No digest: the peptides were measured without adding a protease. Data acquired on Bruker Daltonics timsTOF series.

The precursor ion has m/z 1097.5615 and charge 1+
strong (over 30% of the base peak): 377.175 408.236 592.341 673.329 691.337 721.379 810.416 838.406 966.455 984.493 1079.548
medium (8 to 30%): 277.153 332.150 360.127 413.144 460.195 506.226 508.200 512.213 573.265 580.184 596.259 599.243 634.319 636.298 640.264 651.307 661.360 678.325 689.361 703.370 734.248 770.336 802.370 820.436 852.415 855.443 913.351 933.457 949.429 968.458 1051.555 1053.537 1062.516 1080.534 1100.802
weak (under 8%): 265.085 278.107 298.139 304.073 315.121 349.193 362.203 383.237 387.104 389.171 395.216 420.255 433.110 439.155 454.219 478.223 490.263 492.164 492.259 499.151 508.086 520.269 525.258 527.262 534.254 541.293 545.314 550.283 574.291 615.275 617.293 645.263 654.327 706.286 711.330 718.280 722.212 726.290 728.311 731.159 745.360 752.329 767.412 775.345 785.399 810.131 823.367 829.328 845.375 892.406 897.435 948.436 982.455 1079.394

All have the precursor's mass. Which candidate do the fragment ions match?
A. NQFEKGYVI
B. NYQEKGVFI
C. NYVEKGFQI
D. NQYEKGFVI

Option: C; peptide: NYVEKGFQI. b and y ions matched in the spectrum: 2 for A, 3 for B, 10 for C and 2 for D.

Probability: 0.99
Ion assignments:
b2	278.107
a3	349.193
b3	377.175
a4	478.223
b4	506.226
int(YVEK)	520.269
y5	592.341
b5-NH3	617.293
b5	634.319
b6-H2O	673.329
b6	691.337
y6-H2O	703.370
y6	721.379
a7	810.416
y7	820.436
b7	838.406
b8-H2O	948.436
b8-NH3	949.429
b8	966.455
prec-H2O	1079.548
prec-NH3	1080.534